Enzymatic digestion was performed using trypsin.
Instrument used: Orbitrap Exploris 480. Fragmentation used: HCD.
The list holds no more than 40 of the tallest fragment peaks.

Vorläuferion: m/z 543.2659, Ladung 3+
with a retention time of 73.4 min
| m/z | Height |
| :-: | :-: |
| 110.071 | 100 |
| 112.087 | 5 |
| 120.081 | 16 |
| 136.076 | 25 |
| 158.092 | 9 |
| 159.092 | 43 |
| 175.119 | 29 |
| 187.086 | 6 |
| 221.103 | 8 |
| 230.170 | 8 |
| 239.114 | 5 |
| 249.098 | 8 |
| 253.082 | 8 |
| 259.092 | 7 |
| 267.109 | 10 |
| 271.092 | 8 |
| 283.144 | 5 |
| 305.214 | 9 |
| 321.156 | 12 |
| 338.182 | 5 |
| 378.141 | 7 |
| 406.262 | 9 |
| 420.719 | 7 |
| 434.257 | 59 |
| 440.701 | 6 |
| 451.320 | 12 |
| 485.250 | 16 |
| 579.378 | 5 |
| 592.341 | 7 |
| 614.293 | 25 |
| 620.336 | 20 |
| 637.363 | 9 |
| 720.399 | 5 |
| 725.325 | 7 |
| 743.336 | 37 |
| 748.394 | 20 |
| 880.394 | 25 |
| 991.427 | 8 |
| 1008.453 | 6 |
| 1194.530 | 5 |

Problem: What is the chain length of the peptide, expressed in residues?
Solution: Length: 9 residues.

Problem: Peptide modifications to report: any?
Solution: Yep: a TMTpro tag on the N-terminus.

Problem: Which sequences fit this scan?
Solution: (tmtpro)-EWQHEEFYR
Match confidence: very strong

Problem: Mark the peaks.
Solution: 110.071 immonium H | 112.087 immonium R-17 | 120.081 immonium F | 136.076 immonium Y | 158.092 y1-17 | 159.092 immonium W | 175.119 y1 | 239.114 internal-HE-28 | 249.098 internal-HE-18 | 259.092 internal-EE | 267.109 internal-HE | 305.214 intact tag | 321.156 y2-17 | 338.182 y2 | 406.262 a1 | 434.257 b1 | 440.701 y6^2 | 485.250 y3 | 592.341 a2 | 614.293 y4 | 620.336 b2 | 720.399 a3 | 725.325 y5-18 | 743.336 y5 | 748.394 b3 | 880.394 y6 | 991.427 y7-17 | 1008.453 y7 | 1194.530 y8